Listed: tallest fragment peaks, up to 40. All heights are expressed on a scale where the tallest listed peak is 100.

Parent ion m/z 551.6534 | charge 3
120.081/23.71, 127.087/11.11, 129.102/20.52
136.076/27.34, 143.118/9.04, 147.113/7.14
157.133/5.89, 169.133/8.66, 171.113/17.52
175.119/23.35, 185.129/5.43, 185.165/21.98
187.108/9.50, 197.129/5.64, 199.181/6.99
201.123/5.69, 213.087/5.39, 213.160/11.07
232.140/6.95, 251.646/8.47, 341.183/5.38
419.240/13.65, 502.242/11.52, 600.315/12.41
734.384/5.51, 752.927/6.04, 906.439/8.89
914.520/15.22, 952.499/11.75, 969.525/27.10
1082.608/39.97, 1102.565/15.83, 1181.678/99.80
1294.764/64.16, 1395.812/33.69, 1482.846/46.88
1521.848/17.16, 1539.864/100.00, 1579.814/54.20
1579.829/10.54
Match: LGSTLVIPLRGENQR
Probability: 99%
Also possible: nothing close
Mods: none; Chemical formula: C71H125N23O22; Calculated monoisotopic mass: 1651.9370 Da; Precursor error: +0.9 ppm; Matched intensity: 63%; Bonds covered: 8 of 14; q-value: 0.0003
Peak annotations:
  1539.864 y14+
  1181.678 y10+
  1294.764 y11+
  1482.846 y13+
  1082.608 y9+
  1395.812 y12+
  969.525 y8+
  175.119 y1+
  185.165 LV-CO internal
  171.113 b2+
  1521.848 y14-H2O+
  952.499 y8-NH3+
  213.160 LV internal
  143.118 a2+
  341.183 b4-H2O+

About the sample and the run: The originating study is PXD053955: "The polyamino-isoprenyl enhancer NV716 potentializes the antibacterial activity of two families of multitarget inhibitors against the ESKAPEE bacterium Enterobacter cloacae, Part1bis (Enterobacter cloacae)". Species of origin: Enterobacter cloacae. The sample: strain: ATCC 23355; material: cell lysate; extract: streptavidin enrichment of click-labelled proteins. Enzyme: trypsin. The instrument used was Q Exactive Plus. These are deconvoluted peaks, so an ion of higher charge, the precursor included, can appear at its 1+ m/z.